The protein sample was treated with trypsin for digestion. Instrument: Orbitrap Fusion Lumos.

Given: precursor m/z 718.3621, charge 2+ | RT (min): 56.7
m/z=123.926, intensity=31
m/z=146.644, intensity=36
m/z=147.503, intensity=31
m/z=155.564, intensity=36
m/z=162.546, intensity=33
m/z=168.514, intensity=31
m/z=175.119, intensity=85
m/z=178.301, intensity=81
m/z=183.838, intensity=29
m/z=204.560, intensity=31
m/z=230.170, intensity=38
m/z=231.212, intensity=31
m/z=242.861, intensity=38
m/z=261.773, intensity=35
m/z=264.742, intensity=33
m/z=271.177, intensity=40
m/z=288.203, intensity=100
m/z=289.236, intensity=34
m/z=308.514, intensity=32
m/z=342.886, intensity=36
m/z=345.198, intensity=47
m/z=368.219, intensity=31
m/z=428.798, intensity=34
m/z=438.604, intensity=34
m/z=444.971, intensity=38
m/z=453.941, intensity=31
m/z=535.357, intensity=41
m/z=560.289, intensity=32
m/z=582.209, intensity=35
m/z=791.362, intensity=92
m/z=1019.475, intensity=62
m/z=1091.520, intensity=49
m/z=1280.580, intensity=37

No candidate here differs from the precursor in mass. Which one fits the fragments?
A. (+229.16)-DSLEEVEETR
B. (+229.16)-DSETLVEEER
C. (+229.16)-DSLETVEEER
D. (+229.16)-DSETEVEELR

Best fit: D
Tally of matched b and y ions: 3 for A, 3 for B, 3 for C and 6 for D.

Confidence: very strong, 99%
Explained peaks: 175.119 -> y1, 230.170 -> tag ion, 271.177 -> y2-NH3, 288.203 -> y2, 345.198 -> b1, 791.362 -> b5, 1019.475 -> b7, 1091.520 -> y9